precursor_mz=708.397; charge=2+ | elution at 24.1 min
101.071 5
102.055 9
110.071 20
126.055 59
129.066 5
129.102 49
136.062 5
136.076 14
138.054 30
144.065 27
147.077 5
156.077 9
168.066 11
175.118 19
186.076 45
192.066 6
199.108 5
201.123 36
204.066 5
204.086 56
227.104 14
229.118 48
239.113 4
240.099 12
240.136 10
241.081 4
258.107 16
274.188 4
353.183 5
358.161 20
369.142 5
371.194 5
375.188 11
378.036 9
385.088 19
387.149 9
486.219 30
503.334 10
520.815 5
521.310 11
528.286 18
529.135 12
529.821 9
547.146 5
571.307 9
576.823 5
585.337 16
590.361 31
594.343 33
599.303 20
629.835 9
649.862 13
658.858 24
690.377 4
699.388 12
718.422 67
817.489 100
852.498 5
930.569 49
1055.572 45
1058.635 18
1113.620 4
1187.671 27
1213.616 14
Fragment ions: y1 = 175.12; y2 = 274.19; y4 = 503.33; y5 = 590.36; y6 = 718.42; y7 = 817.49; y8 = 930.57; y9 = 1058.64; y9 2+ = 529.82; y10 = 1187.67; y10 2+ = 594.34; y11 2+ = 658.86; b2 = 229.12; b3 = 358.16; b4 = 486.22; b5 = 599.30; y9-H2O 2+ = 520.82; y9-NH3 2+ = 521.31; y10-H2O 2+ = 585.34; y11-H2O 2+ = 649.86; a2 = 201.12; a5 = 571.31; parent-H2O 2+ = 699.39; internal EQ-H2O = 240.10; internal EQ = 258.11; internal EQI-H2O = 353.18; internal EEQ-H2O = 369.14; internal EQI = 371.19; internal EEQ = 387.15; immonium Q = 101.07; immonium E = 102.06
Assignment: VEEQIVQSTKVR - 99%
Source protein: Aspartate, glycine, lysine and serine-rich protein (LOC103512488, A0A3Q0IZR5)
Protein's organism: Diaphorina citri
Precursor neutral mass: 1414.779 Da
Residues the ladder does not order: T9-K10

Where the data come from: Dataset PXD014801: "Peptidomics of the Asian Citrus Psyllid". The sample was prepared from Diaphorina citri. Note that the peptides were measured with no protease digestion. The peptides were measured on Orbitrap Fusion Lumos.